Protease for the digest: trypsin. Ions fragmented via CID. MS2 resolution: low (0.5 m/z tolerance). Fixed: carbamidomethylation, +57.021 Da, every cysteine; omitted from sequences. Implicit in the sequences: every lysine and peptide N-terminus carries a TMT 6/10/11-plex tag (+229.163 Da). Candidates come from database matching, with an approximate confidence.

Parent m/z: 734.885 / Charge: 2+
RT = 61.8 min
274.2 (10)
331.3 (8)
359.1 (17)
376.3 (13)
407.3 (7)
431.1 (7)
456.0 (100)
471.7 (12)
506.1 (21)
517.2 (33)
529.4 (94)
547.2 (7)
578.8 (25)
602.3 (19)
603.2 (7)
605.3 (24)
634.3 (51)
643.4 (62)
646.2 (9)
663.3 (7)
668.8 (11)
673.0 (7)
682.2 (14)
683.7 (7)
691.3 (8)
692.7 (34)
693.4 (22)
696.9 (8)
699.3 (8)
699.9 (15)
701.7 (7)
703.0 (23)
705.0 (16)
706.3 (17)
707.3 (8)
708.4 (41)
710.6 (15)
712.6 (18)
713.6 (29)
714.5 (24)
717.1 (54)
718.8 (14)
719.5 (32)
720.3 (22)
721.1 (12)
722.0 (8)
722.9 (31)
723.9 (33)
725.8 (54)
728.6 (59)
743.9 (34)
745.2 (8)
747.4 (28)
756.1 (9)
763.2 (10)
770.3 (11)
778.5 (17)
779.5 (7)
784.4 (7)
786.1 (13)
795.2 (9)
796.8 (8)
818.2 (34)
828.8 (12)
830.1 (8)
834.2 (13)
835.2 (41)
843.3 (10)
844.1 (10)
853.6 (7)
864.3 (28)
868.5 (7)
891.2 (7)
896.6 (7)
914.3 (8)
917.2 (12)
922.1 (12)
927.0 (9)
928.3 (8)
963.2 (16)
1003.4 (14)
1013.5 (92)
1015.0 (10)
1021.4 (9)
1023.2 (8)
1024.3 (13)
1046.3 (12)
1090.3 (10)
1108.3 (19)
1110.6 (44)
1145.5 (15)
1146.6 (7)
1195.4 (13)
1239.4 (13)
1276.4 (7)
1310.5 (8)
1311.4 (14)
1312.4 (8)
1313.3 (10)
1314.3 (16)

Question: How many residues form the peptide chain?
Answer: 10 amino acid residues.

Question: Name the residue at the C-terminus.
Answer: It is arginine (R).

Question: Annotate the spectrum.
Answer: 547.2 y4; 634.3 y5; 763.2 y6; 864.3 y7; 1110.6 y9; 359.1 b1; 506.1 b2; 605.3 b3; 706.3 b4; 835.2 b5; 1021.4 b7; 1108.3 b8; 431.1 y3-17; 745.2 y6-18; 1003.4 b7-18; 1276.4 b9-18; 331.3 a1; 725.8 parent-18^2; 707.3 b4 isotope

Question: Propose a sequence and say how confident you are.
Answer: EFVTESVSWR
Reliability: 0.99

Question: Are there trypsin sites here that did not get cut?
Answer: No site was missed.